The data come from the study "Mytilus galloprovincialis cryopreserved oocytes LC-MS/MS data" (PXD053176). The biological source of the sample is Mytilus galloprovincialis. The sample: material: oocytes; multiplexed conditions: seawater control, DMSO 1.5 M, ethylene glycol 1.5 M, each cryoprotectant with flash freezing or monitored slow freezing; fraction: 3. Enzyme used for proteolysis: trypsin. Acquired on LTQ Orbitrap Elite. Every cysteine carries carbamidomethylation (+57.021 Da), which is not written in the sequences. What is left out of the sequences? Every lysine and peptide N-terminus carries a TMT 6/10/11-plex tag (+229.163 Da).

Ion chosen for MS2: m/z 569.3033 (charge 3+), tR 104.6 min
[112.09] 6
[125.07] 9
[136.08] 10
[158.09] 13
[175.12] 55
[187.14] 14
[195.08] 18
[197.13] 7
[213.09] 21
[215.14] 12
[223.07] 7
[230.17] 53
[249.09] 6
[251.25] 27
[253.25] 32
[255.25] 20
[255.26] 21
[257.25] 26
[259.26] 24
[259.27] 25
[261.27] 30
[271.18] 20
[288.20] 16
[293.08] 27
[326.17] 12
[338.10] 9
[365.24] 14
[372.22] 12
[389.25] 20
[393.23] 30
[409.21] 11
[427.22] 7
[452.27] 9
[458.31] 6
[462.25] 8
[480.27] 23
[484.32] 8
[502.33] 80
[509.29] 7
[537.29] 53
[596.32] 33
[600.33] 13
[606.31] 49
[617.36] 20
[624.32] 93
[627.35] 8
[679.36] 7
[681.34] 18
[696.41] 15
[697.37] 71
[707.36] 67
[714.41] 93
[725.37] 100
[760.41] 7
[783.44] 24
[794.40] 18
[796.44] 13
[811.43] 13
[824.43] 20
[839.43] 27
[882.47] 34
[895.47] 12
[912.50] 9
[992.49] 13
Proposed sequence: YSGSTVAN(-nh3)PDLTIR (confidence 90%)
Precursor mass error: -0.3 ppm
Intensity explained: 76%
Source protein: Hemicentin (MGAL_10B047027, A0A8B6FU41)
Location: 2003-2016
Organism: Mytilus galloprovincialis
Residues whose order the peaks leave open: none
Labelled peaks:
[112.09] 6 "immonium R-NH3"
[125.07] 9 "n/a"
[136.08] 10 "immonium Y"
[158.09] 13 "y1-NH3"
[175.12] 55 "y1"
[187.14] 14 "internal LT-CO"
[195.08] 18 "internal N(-nh3)P"
[197.13] 7 "internal LT-H2O"
[213.09] 21 "internal PD"
[215.14] 12 "internal LT"
[223.07] 7 "n/a"
[230.17] 53 "intact tag"
[249.09] 6 "n/a"
[251.25] 27 "n/a"
[253.25] 32 "n/a"
[255.25] 20 "n/a"
[255.26] 21 "n/a"
[257.25] 26 "n/a"
[259.26] 24 "n/a"
[259.27] 25 "n/a"
[261.27] 30 "n/a"
[271.18] 20 "y2-NH3"
[288.20] 16 "y2"
[293.08] 27 "n/a"
[326.17] 12 "internal PDL"
[338.10] 9 "n/a"
[365.24] 14 "a1"
[372.22] 12 "y3-NH3"
[389.25] 20 "y3"
[393.23] 30 "b1"
[409.21] 11 "n/a"
[427.22] 7 "internal PDLT"
[452.27] 9 "a2"
[458.31] 6 "n/a"
[462.25] 8 "b2-H2O"
[480.27] 23 "b2"
[484.32] 8 "y4-H2O"
[502.33] 80 "y4"
[509.29] 7 "a3"
[537.29] 53 "b3"
[596.32] 33 "a4"
[600.33] 13 "y5-NH3"
[606.31] 49 "b4-H2O"
[617.36] 20 "y5"
[624.32] 93 "b4"
[627.35] 8 "n/a"
[679.36] 7 "n/a"
[681.34] 18 "n/a"
[696.41] 15 "y6-H2O"
[697.37] 71 "a5"
[707.36] 67 "b5-H2O"
[714.41] 93 "y6"
[725.37] 100 "b5"
[760.41] 7 "n/a"
[783.44] 24 "n/a"
[794.40] 18 "y7-NH3"
[796.44] 13 "a6"
[811.43] 13 "y7"
[824.43] 20 "b6"
[839.43] 27 "n/a"
[882.47] 34 "y8"
[895.47] 12 "b7"
[912.50] 9 "n/a"
[992.49] 13 "b8"